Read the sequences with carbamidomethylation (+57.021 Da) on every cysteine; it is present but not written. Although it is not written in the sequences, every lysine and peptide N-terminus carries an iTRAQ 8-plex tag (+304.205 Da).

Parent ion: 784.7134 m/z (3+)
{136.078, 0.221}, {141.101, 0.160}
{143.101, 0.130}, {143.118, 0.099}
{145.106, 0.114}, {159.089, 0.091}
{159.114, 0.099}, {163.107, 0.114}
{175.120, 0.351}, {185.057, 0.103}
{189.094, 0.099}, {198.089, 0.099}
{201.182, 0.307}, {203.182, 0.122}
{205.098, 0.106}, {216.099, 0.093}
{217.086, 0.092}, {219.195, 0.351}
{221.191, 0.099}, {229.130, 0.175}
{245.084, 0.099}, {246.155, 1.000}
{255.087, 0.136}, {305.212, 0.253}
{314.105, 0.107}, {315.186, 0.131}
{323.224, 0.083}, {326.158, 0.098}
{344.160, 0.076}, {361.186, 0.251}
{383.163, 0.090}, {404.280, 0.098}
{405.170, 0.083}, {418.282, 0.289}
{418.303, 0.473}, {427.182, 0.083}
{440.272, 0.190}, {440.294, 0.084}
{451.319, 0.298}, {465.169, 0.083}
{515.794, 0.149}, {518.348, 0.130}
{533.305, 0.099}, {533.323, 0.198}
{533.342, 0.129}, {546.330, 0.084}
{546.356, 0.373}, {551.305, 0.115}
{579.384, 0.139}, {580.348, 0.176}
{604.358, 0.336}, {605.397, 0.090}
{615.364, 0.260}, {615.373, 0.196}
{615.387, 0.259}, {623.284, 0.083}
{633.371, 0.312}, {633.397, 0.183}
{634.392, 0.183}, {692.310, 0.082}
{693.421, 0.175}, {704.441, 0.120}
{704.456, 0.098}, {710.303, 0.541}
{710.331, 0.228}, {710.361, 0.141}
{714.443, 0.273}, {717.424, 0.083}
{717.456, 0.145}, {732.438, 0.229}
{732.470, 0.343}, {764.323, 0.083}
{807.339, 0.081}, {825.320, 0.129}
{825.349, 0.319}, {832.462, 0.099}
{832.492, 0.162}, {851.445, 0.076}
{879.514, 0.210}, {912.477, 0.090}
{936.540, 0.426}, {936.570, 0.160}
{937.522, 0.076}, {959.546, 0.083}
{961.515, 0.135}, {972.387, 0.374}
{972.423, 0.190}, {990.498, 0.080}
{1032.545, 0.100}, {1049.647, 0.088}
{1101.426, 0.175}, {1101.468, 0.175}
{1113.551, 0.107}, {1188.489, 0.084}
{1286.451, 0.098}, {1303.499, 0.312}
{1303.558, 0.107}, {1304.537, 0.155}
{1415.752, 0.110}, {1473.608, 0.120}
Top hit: LQSVFGLN[Deamidated]SEFDSFDDAR (prob. 50%); LQSVFGLNSEFDSFDDAR via the M+1 peak (prob. 45%)
Deamidation and a 13C precursor both add about 1 Da.
Measured neutral mass: 2351.118 Da
Assigned peaks, assuming the first:
- 175.120: y1
- 229.130: y2-NH3
- 246.155: y2
- 344.160: y3-NH3
- 361.186: y3
- 418.303: b1
- 546.356: b2
- 605.397: a3
- 615.373: b3-H2O
- 623.284: y5
- 633.397: b3
- 692.310: y6-H2O
- 710.303: y6
- 714.443: b4-H2O
- 732.470: b4
- 807.339: y7-H2O
- 825.349: y7
- 879.514: b5
- 936.540: b6
- 972.423: y8
- 1049.647: b7
- 1101.468: y9
- 1188.489: y10
- 1303.499: y11
- 1473.608: y13

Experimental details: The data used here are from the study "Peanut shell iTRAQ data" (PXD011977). The biological material was derived from Arachis hypogaea. Recorded for this sample: run type: fraction series; material: shell; extract: high-pH reversed-phase peptide fraction; itraq channels: mixed treatment conditions. Digest: trypsin. The peptides were measured on TripleTOF 5600.